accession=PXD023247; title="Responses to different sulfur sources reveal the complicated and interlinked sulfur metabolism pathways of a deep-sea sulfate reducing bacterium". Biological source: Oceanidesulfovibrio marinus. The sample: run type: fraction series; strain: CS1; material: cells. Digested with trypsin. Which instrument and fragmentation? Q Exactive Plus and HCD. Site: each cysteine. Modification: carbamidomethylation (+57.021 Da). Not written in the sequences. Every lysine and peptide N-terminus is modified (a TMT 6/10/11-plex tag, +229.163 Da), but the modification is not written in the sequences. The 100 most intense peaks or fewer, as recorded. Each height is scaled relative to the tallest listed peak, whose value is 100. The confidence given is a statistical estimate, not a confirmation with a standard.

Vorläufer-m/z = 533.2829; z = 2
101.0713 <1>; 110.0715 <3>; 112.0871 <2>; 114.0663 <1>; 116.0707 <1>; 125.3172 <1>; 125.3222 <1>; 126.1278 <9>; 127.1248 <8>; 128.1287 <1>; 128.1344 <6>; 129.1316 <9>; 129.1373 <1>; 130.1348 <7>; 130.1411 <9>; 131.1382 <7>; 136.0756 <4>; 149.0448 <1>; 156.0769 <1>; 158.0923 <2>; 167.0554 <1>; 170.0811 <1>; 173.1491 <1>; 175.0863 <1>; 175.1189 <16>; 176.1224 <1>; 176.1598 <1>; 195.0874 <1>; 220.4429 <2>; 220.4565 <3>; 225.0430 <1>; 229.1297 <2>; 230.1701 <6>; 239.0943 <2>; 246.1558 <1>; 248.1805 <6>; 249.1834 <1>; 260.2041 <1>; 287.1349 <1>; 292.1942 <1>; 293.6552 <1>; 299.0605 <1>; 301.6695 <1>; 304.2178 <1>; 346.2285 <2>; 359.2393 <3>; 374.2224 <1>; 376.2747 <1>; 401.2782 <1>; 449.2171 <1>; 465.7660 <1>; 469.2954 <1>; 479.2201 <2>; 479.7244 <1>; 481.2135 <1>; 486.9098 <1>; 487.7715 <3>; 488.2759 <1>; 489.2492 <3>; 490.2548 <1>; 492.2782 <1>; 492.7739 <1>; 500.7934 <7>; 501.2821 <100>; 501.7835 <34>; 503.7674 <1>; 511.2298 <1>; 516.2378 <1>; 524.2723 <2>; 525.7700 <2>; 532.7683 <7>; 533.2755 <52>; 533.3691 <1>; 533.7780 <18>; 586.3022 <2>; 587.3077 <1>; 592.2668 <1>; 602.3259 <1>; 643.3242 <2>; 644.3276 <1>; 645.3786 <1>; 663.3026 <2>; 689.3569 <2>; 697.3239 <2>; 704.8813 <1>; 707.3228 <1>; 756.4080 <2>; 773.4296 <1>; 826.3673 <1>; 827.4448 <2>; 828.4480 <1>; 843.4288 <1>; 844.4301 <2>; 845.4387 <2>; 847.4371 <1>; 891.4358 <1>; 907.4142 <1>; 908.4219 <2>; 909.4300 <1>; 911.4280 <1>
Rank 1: M[Oxidation]SNELAR
Confidence: firm, 99%
Lower-ranked matches: none in contention
Calculated mass: 1064.5487 Da; Mass error: +2.4 ppm; Bonds covered: 5 of 6; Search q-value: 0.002; Order not shown by the fragments: N3-E4
Peak annotations: 112.0871 imm R-17, 126.1278 reporter ion, 127.1248 reporter ion, 128.1287 reporter ion, 128.1344 reporter ion, 129.1316 reporter ion, 129.1373 reporter ion, 130.1348 reporter ion, 130.1411 reporter ion, 131.1382 reporter ion, 158.0923 y1-17, 175.1189 y1, 176.1224 y1 13C, 229.1297 y2-17, 230.1701 tag ion, 246.1558 y2, 301.6695 y5^2, 359.2393 y3, 501.2821 prec-64^2, 501.7835 prec-64^2 13C, 524.2723 prec-18^2, 602.3259 y5, 643.3242 b4-64, 644.3276 b4-64 13C, 689.3569 y6, 707.3228 b4, 756.4080 b5-64, 827.4448 b6-64, 828.4480 b6-64 13C, 891.4358 b6